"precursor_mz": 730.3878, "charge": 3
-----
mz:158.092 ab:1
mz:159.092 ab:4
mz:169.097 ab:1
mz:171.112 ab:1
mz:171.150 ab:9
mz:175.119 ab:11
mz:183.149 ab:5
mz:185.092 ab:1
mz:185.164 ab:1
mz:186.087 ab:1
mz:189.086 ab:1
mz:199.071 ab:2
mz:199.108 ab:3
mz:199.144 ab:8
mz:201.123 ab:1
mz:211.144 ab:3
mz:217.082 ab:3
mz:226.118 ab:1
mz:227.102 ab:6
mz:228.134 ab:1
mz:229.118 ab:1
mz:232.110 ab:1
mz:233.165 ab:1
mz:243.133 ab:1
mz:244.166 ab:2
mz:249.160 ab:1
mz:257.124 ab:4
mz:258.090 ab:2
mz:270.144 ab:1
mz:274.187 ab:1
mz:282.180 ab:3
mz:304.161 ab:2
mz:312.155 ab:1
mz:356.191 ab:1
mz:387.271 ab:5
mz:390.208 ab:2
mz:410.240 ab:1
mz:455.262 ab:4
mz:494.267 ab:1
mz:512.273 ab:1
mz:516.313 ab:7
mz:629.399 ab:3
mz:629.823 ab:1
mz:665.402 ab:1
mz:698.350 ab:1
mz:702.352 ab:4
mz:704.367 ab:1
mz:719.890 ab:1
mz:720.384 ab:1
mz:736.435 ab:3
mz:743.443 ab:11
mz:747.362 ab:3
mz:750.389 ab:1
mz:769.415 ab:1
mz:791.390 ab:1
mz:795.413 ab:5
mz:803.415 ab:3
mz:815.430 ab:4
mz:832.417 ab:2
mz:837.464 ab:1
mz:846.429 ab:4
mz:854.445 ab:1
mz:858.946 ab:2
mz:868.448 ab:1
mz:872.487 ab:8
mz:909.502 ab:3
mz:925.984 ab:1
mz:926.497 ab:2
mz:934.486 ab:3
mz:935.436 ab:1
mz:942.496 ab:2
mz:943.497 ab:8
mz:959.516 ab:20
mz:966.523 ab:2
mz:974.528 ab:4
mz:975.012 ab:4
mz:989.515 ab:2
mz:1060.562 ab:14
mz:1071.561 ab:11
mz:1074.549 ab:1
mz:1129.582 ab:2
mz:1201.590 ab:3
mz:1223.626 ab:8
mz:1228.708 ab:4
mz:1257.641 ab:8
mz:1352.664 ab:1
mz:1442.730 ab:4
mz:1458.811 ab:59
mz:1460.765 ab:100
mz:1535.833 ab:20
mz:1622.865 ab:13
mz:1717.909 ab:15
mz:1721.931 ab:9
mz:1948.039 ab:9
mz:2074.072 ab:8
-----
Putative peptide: VVAGQPLATEYTSENLELVR
P(correct): 99%
Precursor error: +1.8 ppm; Matched intensity: 26%; Observed mass: 2188.142 Da
Matched peaks: 158.092 (y1-17), 171.150 (a2), 175.119 (y1), 199.144 (b2), 228.134 (int VAG), 257.124 (int AGQ), 274.187 (y2), 282.180 (int PLA), 356.191 (int VAGQ), 387.271 (y3), 410.240 (int QPLA), 455.262 (b5), 512.273 (int PLATE), 516.313 (y4), 629.399 (y5), 665.402 (b7), 736.435 (b8), 743.443 (y6), 858.946 (y15-18(2+)), 872.487 (y7), 942.496 (y8-17), 959.516 (y8), 966.523 (b10), 1060.562 (y9), 1129.582 (b11), 1223.626 (y10), 1352.664 (y11)

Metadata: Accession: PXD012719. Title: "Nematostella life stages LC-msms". Species sampled: Nematostella vectensis. The proteins had been digested by trypsin. The spectra were recorded on Q Exactive. These are deconvoluted peaks, so an ion of higher charge, the precursor included, can appear at its 1+ m/z.